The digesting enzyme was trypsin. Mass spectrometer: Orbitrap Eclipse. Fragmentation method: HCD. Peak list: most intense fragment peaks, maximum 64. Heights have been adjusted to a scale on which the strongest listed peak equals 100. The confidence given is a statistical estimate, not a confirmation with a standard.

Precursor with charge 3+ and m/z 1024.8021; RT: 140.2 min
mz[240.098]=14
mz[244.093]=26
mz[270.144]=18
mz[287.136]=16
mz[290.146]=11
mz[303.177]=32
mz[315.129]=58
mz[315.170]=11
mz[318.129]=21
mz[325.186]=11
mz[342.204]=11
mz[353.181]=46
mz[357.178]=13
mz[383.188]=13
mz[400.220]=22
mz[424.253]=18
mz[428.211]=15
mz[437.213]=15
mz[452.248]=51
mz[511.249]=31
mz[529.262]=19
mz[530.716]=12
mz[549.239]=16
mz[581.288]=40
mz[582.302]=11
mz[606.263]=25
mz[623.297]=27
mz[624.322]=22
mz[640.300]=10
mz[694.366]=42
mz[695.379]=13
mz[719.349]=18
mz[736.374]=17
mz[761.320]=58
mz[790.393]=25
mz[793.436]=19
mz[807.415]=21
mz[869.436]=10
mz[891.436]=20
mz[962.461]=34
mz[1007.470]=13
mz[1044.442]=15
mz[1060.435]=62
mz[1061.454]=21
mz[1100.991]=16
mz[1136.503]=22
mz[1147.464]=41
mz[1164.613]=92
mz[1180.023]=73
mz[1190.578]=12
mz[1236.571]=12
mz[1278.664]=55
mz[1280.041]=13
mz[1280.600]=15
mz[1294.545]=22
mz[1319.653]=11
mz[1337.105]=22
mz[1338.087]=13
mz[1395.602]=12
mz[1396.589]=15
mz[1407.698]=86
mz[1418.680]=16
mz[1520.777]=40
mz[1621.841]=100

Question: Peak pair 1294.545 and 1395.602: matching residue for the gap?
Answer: The distance between the peaks is 101.057, which fits the residue mass of threonine (T), 101.048.

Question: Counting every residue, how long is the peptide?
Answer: Peptide length = 27 residues.

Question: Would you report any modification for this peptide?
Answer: Yes, it has cyclisation to pyroglutamate on the N-terminus and carbamidomethylation on C24.

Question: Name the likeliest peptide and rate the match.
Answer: [Gln->pyro-Glu]-QQLVELVAEQADLEQTFSPSDPDC[Carbamidomethyl]VDR
Confidence: 99%
Not ruled out: none

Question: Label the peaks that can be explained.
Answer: y2 (290.146), y4 (549.239), y6 (761.320), y9 (1060.435), y9++ (530.716), y10 (1147.464), y11 (1294.545), y12 (1395.602), b2 (240.098), b3 (353.181), b4 (452.248), b5 (581.288), b6 (694.366), b7 (793.436), a3 (325.186), a4 (424.253), internal QAD (315.129), internal VAEQ (428.211)

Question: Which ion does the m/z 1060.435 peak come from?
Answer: mz=1060.435; ion=y9; description=the last 9 residues (PSDPDCVDR), charge 1+